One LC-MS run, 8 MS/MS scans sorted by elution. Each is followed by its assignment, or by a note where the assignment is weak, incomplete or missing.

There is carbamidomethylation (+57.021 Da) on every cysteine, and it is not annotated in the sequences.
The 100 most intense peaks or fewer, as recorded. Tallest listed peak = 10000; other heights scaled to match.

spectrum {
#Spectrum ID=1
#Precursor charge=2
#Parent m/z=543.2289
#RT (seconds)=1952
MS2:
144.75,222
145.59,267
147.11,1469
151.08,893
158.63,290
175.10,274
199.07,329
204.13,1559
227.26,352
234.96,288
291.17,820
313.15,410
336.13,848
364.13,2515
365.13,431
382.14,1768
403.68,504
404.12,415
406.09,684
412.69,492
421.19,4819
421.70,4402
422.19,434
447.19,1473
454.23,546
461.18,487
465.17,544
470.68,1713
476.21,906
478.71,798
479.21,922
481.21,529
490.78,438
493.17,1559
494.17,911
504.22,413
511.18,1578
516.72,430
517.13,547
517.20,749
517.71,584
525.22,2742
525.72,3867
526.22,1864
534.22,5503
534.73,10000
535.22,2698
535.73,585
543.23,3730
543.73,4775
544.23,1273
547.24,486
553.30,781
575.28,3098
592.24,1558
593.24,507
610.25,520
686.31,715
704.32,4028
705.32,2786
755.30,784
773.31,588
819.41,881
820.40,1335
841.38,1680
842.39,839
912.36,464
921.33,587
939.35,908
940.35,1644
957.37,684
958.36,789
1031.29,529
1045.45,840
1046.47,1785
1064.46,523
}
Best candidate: unassigned

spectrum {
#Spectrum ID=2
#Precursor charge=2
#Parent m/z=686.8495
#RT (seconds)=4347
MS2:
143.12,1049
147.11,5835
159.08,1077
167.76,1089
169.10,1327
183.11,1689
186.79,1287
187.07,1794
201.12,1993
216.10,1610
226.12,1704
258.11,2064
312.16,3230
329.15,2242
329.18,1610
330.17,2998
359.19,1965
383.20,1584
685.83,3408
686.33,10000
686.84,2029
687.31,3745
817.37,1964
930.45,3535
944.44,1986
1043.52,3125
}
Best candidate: ISEILN(+0.98)QNTPDK
Confidence: tentative, 50%
Close rivals: ISEILNQN(+0.98)TPDK - tentative, 40%; ISEILNQ(+0.98)NTPDK - speculative, 10%
The site of the modification is ambiguous.
Peak annotations (best match): 147.11 [y1 +K] | 359.19 [y3 +PD] | 817.37 [y7] | 930.45 [y8 +L] | 1043.52 [y9 +I] | 201.12 [b2 +IS] | 330.17 [b3 +E] | 183.11 [b2-H2O] | 312.16 [b3-H2O] | 216.10 [NT internal]

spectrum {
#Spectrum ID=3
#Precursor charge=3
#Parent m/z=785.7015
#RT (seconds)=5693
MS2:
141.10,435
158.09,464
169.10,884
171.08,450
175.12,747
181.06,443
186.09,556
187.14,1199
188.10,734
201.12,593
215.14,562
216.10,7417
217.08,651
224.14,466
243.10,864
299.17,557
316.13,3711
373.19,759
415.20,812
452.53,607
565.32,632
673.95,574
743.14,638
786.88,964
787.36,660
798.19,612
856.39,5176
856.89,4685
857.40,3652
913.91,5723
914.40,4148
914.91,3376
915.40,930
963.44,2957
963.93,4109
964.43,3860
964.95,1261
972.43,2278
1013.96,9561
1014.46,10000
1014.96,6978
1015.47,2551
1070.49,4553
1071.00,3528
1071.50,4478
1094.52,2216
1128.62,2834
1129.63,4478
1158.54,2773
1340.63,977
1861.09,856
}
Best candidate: TNITVDCGGYRDESAN(+0.98)ALIER
Confidence: fair, 70%
Close rivals: none close
Peak annotations: 175.12 [y1 +R] | 856.39 [y15++] | 913.91 [y16++ +D] | 963.44 [y17++ +V] | 1013.96 [y18++ +T] | 1070.49 [y19++ +I] | 216.10 [b2 +TN] | 158.09 [y1-NH3] | 188.10 [a2] | 187.14 [IT-CO internal] | 201.12 [TV internal] | 215.14 [IT internal] | 217.08 [ES internal] | 856.89 [y15++ isotope] | 857.40 [y15++ 2nd isotope] | 1014.46 [y18++ isotope] | 1014.96 [y18++ 2nd isotope] | 1071.00 [y19++ isotope] | 1071.50 [y19++ 2nd isotope]

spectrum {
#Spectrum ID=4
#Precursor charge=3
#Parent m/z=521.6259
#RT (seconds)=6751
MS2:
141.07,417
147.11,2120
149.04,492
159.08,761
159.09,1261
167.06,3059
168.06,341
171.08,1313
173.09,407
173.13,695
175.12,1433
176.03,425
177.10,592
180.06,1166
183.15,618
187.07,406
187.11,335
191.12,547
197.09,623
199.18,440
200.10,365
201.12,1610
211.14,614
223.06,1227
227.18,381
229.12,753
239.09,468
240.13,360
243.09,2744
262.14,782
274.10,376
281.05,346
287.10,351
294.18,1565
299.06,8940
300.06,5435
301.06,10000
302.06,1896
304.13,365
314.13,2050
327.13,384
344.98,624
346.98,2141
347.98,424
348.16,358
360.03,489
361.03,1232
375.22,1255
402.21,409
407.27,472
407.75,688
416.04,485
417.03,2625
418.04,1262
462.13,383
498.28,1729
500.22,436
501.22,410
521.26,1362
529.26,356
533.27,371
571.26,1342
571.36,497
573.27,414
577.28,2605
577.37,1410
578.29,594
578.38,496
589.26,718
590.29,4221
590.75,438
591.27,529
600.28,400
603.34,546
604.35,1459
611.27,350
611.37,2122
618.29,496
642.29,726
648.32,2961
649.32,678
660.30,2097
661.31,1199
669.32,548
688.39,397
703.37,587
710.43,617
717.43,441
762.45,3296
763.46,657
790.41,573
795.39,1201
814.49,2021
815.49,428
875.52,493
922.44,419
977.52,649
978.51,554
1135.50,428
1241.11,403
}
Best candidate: VETAQASLGQGLIFK isolated at M+1
Confidence: good, 90%
Close rivals: none close
Molecular formula: C70H116N18O22; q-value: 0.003
Peak annotations: 147.11 [y1 +K] | 294.18 [y2 +F] | 407.27 [y3 +I] | 577.37 [y5 +GL] | 762.45 [y7 +GQ] | 229.12 [b2 +VE] | 529.26 [b5 +TAQ] | 669.32 [b7-H2O] | 201.12 [a2] | 578.38 [y5 isotope] | 763.46 [y7 isotope]

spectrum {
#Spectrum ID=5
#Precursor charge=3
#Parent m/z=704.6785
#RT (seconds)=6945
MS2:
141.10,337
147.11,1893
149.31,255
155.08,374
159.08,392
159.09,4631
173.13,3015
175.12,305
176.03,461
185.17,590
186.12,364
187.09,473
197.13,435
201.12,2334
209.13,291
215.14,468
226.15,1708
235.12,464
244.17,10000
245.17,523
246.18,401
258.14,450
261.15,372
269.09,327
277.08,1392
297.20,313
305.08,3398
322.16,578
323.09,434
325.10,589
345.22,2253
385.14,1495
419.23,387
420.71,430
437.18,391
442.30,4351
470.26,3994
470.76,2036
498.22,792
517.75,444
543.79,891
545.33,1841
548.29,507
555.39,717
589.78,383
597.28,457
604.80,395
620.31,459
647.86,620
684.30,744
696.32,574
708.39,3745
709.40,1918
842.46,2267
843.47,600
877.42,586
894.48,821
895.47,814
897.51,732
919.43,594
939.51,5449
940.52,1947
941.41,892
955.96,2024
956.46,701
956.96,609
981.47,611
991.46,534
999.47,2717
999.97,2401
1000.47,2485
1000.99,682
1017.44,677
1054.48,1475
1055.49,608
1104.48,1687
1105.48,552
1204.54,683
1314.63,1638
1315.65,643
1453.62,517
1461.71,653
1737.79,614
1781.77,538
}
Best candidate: ISSAGPHFGAEYWYSLTPK isolated at M+1
Confidence: firm, 99%
Close rivals: none close
Molecular formula: C100H139N23O28; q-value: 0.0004
Peak annotations: 147.11 [y1 +K] | 244.17 [y2 +P] | 345.22 [y3 +T] | 545.33 [y5 +SL] | 708.39 [y6 +Y] | 894.48 [y7 +W] | 1314.63 [y11] | 1461.71 [y12 +F] | 955.96 [y17++] | 999.47 [y18++ +S] | 201.12 [b2 +IS] | 1054.48 [b11] | 226.15 [y2-H2O] | 620.31 [y10-H2O++] | 173.13 [a2] | 155.08 [GP internal] | 197.13 [LT-H2O internal] | 215.14 [LT internal] | 235.12 [PH internal] | 437.18 [WYS internal] | 159.09 [immonium W] | 245.17 [y2 isotope] | 709.40 [y6 isotope] | 895.47 [y7 isotope] | 956.46 [y17++ isotope] | 956.96 [y17++ 2nd isotope] | 999.97 [y18++ isotope] | 1000.47 [y18++ 2nd isotope] | 1055.49 [b11 isotope]

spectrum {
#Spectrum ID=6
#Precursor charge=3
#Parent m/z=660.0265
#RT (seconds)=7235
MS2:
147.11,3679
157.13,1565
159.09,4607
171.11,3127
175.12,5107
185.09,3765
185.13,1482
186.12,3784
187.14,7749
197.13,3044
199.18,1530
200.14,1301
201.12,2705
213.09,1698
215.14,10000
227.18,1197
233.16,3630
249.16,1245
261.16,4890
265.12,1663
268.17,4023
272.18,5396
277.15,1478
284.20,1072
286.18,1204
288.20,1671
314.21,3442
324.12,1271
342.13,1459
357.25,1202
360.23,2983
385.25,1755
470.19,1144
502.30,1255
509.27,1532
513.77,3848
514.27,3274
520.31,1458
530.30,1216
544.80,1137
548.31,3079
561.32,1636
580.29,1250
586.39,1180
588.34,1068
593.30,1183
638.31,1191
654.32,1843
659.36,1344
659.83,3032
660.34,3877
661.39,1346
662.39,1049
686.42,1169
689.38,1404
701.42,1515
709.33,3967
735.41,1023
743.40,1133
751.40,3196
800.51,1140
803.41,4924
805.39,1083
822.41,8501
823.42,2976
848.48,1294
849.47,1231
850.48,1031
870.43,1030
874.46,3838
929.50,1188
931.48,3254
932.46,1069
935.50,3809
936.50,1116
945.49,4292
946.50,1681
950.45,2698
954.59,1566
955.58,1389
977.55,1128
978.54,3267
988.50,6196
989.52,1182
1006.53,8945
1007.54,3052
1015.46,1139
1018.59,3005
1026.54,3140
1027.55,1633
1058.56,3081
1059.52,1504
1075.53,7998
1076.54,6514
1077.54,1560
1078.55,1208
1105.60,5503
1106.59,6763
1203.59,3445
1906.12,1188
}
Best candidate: ITAVYLIQSGGANQCLIR isolated at M+1
Confidence: firm, 99%
Close rivals: none close
Molecular formula: C86H145N25O26S; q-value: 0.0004
Peak annotations: 175.12 [y1 +R] | 288.20 [y2 +I] | 561.32 [y4 +CL] | 689.38 [y5 +Q] | 803.41 [y6 +N] | 874.46 [y7 +A] | 931.48 [y8 +G] | 988.50 [y9 +G] | 1075.53 [y10 +S] | 1203.59 [y11 +Q] | 215.14 [b2 +IT] | 286.18 [b3 +A] | 385.25 [b4 +V] | 548.31 [b5 +Y] | 593.30 [y11-H2O++] | 197.13 [b2-H2O] | 268.17 [b3-H2O] | 530.30 [b5-H2O] | 187.14 [a2] | 357.25 [a4] | 520.31 [a5] | 1076.54 [y10 isotope] | 1077.54 [y10 2nd isotope] | 1078.55 [y10 3rd isotope]

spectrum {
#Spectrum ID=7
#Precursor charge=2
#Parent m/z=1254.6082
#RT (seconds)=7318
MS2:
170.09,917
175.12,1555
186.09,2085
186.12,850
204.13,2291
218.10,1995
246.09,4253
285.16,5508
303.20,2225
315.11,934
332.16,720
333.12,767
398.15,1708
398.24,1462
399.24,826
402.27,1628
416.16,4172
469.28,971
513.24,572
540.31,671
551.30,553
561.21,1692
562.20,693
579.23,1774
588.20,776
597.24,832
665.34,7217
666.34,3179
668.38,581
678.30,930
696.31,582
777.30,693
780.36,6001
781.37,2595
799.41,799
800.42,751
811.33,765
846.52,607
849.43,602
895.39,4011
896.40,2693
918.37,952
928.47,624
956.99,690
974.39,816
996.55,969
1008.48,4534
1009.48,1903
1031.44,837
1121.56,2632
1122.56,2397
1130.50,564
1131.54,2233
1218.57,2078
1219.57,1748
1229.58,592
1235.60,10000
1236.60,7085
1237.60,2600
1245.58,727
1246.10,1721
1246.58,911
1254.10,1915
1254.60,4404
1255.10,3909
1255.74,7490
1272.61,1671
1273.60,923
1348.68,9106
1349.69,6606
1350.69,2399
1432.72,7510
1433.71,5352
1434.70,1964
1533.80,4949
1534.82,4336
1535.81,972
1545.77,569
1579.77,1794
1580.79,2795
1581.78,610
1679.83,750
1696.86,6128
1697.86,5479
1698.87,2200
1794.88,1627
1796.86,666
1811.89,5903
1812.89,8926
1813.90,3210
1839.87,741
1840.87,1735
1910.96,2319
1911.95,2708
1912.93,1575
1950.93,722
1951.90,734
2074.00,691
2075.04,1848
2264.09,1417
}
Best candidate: NAVIAAQMEFPSCQDTGTAIVVGK isolated at M+1
Confidence: good, 85%
Close rivals: none close
Molecular formula: C107H175N29O36S2; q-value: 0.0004
Peak annotations: 204.13 [y2 +GK] | 303.20 [y3 +V] | 402.27 [y4 +V] | 1432.72 [y14] | 1579.77 [y15 +F] | 1839.87 [y17 +ME] | 186.09 [b2 +NA] | 285.16 [b3 +V] | 398.24 [b4 +I] | 469.28 [b5 +A] | 540.31 [b6 +A] | 668.38 [b7 +Q] | 799.41 [b8 +M] | 928.47 [b9 +E] | 186.12 [y2-H2O] | 1950.93 [y18-NH3] | 399.24 [b4 isotope] | 1433.71 [y14 isotope] | 1434.70 [y14 2nd isotope] | 1580.79 [y15 isotope] | 1581.78 [y15 2nd isotope] | 1840.87 [y17 isotope]

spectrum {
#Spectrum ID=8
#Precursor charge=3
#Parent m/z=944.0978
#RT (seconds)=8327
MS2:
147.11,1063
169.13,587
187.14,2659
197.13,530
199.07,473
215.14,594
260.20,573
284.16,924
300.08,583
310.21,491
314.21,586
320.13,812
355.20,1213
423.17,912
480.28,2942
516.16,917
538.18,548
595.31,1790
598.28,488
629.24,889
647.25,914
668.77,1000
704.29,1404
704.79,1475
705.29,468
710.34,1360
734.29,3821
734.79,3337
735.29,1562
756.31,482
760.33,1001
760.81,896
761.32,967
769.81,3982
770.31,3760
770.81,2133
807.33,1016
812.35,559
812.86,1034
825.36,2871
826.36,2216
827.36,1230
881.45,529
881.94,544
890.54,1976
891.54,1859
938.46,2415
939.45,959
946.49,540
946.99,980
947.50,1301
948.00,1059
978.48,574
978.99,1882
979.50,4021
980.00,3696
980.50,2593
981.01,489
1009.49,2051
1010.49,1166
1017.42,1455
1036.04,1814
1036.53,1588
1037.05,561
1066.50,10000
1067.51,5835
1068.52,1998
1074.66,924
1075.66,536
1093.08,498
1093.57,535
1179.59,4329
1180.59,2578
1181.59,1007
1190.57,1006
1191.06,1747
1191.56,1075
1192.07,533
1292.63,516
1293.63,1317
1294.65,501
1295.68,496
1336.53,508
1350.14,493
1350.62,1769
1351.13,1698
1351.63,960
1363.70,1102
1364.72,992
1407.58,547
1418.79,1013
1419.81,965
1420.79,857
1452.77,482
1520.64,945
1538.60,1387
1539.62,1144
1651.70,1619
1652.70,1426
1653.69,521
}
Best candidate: MN(+0.98)GFSEEEERAADALIGAIDDDGYIK
Confidence: good, 90%
Close rivals: none close
Molecular formula: C120H184N30O47S; Error: +2.3 ppm; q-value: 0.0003
Peak annotations: 147.11 [y1 +K] | 260.20 [y2 +I] | 480.28 [y4 +GY] | 595.31 [y5 +D] | 710.34 [y6 +D] | 825.36 [y7 +D] | 938.46 [y8 +I] | 1009.49 [y9 +A] | 1066.50 [y10 +G] | 1179.59 [y11 +I] | 1363.70 [y13 +AL] | 1190.57 [y22++] | 1292.63 [y24++ +GF] | 1350.14 [y25++ +N(+0.98)] | 734.29 [b13++] | 1538.60 [b14 +A] | 769.81 [b14++] | 1651.70 [b15 +L] | 760.81 [b14-H2O++] | 320.13 [N(+0.98)GF internal] | 734.79 [b13++ isotope] | 735.29 [b13++ 2nd isotope] | 770.31 [b14++ isotope] | 770.81 [b14++ 2nd isotope] | 826.36 [y7 isotope] | 827.36 [y7 2nd isotope] | 939.45 [y8 isotope] | 1010.49 [y9 isotope] | 1067.51 [y10 isotope] | 1068.52 [y10 2nd isotope] | 1180.59 [y11 isotope] | 1181.59 [y11 2nd isotope] | 1191.06 [y22++ isotope] | 1191.56 [y22++ 2nd isotope] | 1192.07 [y22++ 3rd isotope] | 1364.72 [y13 isotope] | 1652.70 [b15 isotope] | 1653.69 [b15 2nd isotope]

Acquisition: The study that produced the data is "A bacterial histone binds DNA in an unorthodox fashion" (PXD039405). Whole cell extracts or sucrose-gradient fractions digested with LysC/trypsin (iST PreOmics kit); nano-LC C18 with DMSO/formic acid gradients; data-dependent positive mode on Q Exactive (HCD) or LTQ Orbitrap Velos (CID); MaxQuant label-free quantification. The proteins underwent trypsin digestion. Fragmentation was done with HCD.